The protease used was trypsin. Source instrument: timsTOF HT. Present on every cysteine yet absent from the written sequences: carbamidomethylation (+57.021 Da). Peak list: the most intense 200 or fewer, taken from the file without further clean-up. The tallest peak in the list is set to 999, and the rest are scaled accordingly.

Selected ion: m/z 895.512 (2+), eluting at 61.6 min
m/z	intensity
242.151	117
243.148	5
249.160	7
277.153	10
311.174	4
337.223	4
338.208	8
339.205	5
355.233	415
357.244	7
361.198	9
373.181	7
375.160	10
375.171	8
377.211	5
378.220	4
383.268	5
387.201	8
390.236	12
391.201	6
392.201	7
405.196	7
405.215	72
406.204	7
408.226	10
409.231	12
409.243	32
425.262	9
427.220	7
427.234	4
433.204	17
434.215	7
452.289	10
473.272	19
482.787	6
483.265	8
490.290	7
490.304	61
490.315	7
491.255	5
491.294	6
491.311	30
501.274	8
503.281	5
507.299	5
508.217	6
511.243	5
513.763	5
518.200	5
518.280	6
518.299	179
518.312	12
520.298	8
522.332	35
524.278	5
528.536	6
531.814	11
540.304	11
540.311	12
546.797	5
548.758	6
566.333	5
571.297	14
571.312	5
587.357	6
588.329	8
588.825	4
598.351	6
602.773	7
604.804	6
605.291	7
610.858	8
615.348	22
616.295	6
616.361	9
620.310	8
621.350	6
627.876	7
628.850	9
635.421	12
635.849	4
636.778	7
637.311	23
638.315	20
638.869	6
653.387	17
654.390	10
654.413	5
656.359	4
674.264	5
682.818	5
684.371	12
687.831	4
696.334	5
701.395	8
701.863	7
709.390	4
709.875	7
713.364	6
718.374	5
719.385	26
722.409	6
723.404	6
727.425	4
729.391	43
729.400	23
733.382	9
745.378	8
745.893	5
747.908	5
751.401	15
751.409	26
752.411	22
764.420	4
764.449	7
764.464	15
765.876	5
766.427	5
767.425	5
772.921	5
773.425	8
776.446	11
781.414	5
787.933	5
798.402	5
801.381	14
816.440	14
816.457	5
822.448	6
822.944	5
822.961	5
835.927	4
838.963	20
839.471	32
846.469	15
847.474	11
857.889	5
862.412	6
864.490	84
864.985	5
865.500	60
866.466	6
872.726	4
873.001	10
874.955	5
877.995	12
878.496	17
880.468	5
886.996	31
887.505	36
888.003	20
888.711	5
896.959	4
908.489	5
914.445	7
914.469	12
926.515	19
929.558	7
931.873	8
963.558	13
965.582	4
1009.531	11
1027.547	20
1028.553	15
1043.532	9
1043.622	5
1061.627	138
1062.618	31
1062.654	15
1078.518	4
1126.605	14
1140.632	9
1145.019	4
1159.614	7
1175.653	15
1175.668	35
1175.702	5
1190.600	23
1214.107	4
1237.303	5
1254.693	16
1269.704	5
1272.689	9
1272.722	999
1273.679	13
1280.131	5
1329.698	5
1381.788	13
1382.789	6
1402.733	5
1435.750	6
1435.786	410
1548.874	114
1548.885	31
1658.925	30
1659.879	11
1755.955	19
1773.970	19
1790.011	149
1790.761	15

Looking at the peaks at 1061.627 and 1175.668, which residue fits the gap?
Observed difference: 114.041. Matching residue: asparagine (N). Residue mass: 114.043.

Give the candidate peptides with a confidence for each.
1) IQIYPNPVTEILYVK	0.99

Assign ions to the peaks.
242.151: b2, 249.160: internal-IY-CO, 277.153: internal-IY, 311.174: internal-NPV, 337.223: b3-H2O, 338.208: b3-NH3, 355.233: b3, 405.215: internal-QIY, 408.226: internal-PNPV, 409.243: y3, 427.220: internal-PVTE, 482.787: y8++, 490.304: a4, 501.274: b4-NH3, 518.299: b4, 522.332: y4, 540.304: internal-PVTEI, 587.357: a5, 588.329: y10++, 615.348: b5, 635.421: y5, 638.315: internal-PNPVTE, 653.387: internal-PVTEIL, 654.390: internal-PVTEIL isotope, 701.395: a6, 709.390: y12-H2O++, 709.875: y12-NH3++, 729.391: b6, 764.464: y6, 766.427: y13-NH3++, 838.963: y14++, 839.471: y14++ isotope, 886.996: precursor-NH3++, 887.505: precursor-NH3++ isotope, 888.003: precursor-NH3++ 2nd isotope, 908.489: b8-NH3, 1009.531: b9-NH3, 1043.622: y9-H2O, 1061.627: y9, 1175.668: y10, 1254.693: y11-H2O, 1272.722: y11, 1381.788: b12, 1382.789: b12 isotope, 1435.786: y12, 1548.874: y13, 1658.925: y14-H2O, 1659.879: y14-NH3, 1790.011: precursor

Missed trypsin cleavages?
Zero missed sites.

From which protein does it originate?
T9SS C-terminal target domain-containing protein (D1632_03715, A0A3M7LG42), residues 225 to 239; the same sequence is also encoded elsewhere (other genes: 1).

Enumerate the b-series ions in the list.
b2, b3, b4, b5, b6 and b12.

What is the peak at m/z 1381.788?
At m/z 1381.788: b12, corresponding to the first 12 residues (IQIYPNPVTEIL), charge 1+.